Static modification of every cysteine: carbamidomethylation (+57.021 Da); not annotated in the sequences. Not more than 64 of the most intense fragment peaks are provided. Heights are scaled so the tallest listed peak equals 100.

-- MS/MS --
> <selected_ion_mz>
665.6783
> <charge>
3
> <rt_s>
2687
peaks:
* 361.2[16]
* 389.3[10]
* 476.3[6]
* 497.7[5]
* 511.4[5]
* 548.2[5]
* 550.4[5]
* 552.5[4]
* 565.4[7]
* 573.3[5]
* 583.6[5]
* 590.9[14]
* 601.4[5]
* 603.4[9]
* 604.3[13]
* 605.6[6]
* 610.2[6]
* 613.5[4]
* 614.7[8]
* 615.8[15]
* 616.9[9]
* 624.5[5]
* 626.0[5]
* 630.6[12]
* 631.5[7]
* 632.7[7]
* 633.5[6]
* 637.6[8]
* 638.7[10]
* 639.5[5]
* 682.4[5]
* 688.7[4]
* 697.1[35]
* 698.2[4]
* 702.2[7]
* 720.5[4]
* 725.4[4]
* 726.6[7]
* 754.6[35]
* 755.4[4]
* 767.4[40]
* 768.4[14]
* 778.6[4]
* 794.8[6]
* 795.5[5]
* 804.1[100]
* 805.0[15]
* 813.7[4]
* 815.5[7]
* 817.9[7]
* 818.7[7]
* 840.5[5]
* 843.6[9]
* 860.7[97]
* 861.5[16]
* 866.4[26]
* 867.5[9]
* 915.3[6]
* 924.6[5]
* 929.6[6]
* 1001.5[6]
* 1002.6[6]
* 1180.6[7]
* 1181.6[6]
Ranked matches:
1. M[+15.9949]KIVDVIGEKVYQDGER [99%]
Modifications: oxidation on M1
Chemical formula: C86H143N23O29S
Matched intensity: 61%
Backbone bonds with an ion: 12 of 16
Protein match: cAMP-dependent protein kinase type II regulatory subunit (PRKAR2A, A0A8V0Z8R3)
Species: Gallus gallus
Order not fixed by the main ion series: V6-I7, G8-E9, G15-R17
Fragment assignments: {"361.2": "y3", "476.3": "y4", "604.3": "y5", "767.4": "y6", "866.4": "y7", "1180.6": "y10", "590.9": "y10++", "697.1": "y12++", "754.6": "y13++", "804.1": "y14++", "860.7": "y15++", "924.6": "y16++", "389.3": "b3", "603.4": "b5", "815.5": "b7", "1001.5": "b9", "565.4": "b10++", "768.4": "y6 isotope", "867.5": "y7 isotope", "1181.6": "y10 isotope"}

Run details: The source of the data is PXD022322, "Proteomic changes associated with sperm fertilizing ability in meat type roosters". The sample was sourced from Gallus gallus. The sample: material: spermatozoa. Digestion was done with trypsin. Instrument | LTQ Orbitrap Velos. Fragment masses are of low resolution, good to about 0.5 m/z.